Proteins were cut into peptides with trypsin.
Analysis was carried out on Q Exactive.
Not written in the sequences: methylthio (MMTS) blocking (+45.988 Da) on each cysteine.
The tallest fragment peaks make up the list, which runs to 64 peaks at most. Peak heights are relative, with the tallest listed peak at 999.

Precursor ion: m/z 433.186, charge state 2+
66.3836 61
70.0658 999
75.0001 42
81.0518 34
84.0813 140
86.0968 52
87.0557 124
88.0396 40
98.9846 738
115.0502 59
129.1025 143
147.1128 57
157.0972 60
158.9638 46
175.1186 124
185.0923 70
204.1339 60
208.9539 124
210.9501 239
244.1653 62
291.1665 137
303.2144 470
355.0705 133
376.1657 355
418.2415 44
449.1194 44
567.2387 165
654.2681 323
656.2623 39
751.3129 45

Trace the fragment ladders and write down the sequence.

The 2+ precursor at m/z 433.186 corresponds to a neutral mass of 864.357 Da.

y ladder (C-terminus first), start = water + proton (19.018):
y1 175.1186: +156.1008 = R
y2 303.2144: +128.0958 = K
y3 418.2415: +115.0271 = D
y4 567.2387: +148.9972 = C(+45.99)
y5 654.2681: +87.0294 = S
Intact peptide (MH+) less the final y ion: 211.10 = a gap consistent with N + P

The steps fix [211.10]SCDKR, where a mass stands for residues that they leave open.

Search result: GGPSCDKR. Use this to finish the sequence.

The gap of 211.10 is GGP, calculated 211.096.
The peptide's calculated mass is 864.358 Da.

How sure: 99%
Marked peaks: y1 (175.1186), y2 (303.2144), y3 (418.2415), y4 (567.2387), y5 (654.2681), y6++ (376.1657), b2 (115.0502), a2 (87.0557), int. PS-CO (157.0972), int. PS (185.0923), int. PSCD (449.1194), immonium P (70.0658), immonium K-NH3 (84.0813), immonium D (88.0396)